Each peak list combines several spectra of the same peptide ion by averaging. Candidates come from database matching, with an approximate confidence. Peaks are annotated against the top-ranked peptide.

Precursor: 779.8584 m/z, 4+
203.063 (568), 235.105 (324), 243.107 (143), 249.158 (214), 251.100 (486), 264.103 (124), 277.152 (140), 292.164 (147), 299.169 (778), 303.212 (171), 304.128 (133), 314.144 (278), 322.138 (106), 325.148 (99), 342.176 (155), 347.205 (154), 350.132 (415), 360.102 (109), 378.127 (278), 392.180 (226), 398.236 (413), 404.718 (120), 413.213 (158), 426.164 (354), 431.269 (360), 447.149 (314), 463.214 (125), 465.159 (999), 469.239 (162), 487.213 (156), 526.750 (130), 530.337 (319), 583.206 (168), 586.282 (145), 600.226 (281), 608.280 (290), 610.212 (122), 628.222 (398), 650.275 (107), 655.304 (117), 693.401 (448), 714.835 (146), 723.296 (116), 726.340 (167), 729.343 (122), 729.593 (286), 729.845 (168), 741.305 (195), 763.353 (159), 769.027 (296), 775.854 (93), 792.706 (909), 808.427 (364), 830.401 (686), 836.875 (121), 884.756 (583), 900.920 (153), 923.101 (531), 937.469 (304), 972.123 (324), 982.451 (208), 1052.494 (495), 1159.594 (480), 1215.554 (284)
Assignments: 303.21 y2 +KR, 431.27 y3 +Q, 530.34 y4 +V, 693.40 y5 +Y, 347.21 y5++, 808.43 y6 +D, 404.72 y6++, 937.47 y7 +E, 469.24 y7++, 1052.49 y8 +D, 526.75 y8++, 1215.55 y9 +Y, 608.28 y9++, 714.84 y12++ +GGV, 836.88 y14++ +ED, 900.92 y15++ +K, 982.45 y16++ +Y, 655.30 y16+++, 726.34 y18+++ +NV, 769.03 y19+++ +Q, 792.71 y20+++ +A, 830.40 y21+++ +L, 884.76 y22+++ +Y, 923.10 y23+++ +D, 972.12 y24+++ +F, 729.34 y24++++, 203.06 b2 +SD, 350.13 b3 +F, 465.16 b4 +D, 628.22 b5 +Y, 741.31 b6 +L, 763.35 y13-H2O++, 447.15 b4-H2O, 610.21 b5-H2O, 723.30 b6-H2O, 322.14 a3, 600.23 a5, 243.11 internal-QN, 249.16 internal-YL-CO, 277.15 internal-YL, 292.16 internal-YK, 314.14 internal-AQN, 342.18 internal-QNV, 360.10 internal-DED, 378.13 internal-DFD, 392.18 internal-DYL, 413.21 internal-AQNV, 426.16 internal-FDY, 463.21 internal-DYLA, 729.59 y24++++ 13C, 729.85 y24++++ 13C2
Top hit: SDFDYLAQNVYKEDGGVYDEDYVQKR (secure, 99%)
Mods: none
Theoretical neutral mass: 3115.4047 Da
From protein: Polyamine oxidase 1 (MPAO1, O64411)
Order not shown by the fragments: S1-D2, N9-V10, E13-D14, G15-V17, K25-R26

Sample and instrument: Material from Zea mays was analysed. MS2 fragmentation method: CID.